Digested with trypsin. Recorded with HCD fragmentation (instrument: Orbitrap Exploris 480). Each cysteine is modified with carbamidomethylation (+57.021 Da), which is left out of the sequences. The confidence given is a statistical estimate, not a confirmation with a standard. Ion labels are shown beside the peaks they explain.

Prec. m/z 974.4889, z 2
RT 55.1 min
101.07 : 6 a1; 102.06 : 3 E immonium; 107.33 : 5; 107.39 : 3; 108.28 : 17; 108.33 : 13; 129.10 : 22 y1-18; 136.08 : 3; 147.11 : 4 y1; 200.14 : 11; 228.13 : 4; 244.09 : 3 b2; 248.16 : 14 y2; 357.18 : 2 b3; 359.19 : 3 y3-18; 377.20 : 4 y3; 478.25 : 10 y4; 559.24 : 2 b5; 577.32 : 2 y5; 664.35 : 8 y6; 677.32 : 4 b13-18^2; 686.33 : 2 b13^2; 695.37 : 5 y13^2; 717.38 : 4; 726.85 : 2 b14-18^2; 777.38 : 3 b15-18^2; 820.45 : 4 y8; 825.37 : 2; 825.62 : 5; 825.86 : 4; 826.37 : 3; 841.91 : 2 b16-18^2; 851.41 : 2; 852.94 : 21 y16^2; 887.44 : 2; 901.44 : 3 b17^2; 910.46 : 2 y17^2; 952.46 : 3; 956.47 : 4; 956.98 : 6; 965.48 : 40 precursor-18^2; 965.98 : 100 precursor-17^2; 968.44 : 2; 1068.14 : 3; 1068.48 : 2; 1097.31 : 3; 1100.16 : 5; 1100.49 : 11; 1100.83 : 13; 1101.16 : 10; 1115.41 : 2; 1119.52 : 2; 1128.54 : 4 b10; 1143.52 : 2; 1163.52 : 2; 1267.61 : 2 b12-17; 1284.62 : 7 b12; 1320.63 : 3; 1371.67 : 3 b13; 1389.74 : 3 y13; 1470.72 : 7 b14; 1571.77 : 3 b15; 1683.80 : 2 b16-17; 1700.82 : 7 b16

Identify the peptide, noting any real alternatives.
QDISDVARNEGVSVTETK
Certainty: 99%
Runners-up: none

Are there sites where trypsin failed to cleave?
The chain stayed uncut after R8, which makes 1.

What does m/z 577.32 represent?
m/z 577.32: y5, the last 5 residues (VTETK), charge 1+.

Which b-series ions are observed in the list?
b2, b3, b5, b10, b12, b13, b14, b15, b16 and b17.